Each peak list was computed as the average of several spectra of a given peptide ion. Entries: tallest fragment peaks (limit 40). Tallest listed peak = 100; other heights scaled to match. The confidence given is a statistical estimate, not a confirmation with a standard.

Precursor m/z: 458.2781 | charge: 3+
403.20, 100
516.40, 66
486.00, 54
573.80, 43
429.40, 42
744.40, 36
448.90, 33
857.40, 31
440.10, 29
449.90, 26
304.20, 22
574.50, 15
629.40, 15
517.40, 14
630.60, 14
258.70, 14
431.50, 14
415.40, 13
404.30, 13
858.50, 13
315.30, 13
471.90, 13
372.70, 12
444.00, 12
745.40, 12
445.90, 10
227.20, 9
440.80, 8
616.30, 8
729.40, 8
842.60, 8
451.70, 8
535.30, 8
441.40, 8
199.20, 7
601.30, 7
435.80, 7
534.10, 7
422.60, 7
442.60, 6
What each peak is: y2 +ER = 304.20, y3 +V = 403.20, y4 +L = 516.40, y4 2+ = 258.70, y5 +I = 629.40, y5 2+ = 315.30, y9 2+ = 573.80, b2 +LL = 227.20, b6 = 744.40, b6 2+ = 372.70, b7 +I = 857.40, b7 2+ = 429.40, b8 2+ +L = 486.00, b9 2+ +V = 535.30, a2 = 199.20, y3 isotope = 404.30, y4 isotope = 517.40, b6 isotope = 745.40, b7 isotope = 858.50
ID: LLKPYEILVER
Assignment confidence: 99%
PTMs: none
Calculated mass: 1371.8126 Da
Cleavages seen: 5 of 10
Protein's organism: Schizosaccharomyces pombe

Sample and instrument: Taxon: Schizosaccharomyces pombe. Peptides were fragmented with CID. Fragments were measured at unit resolution, so match them within 0.5 m/z.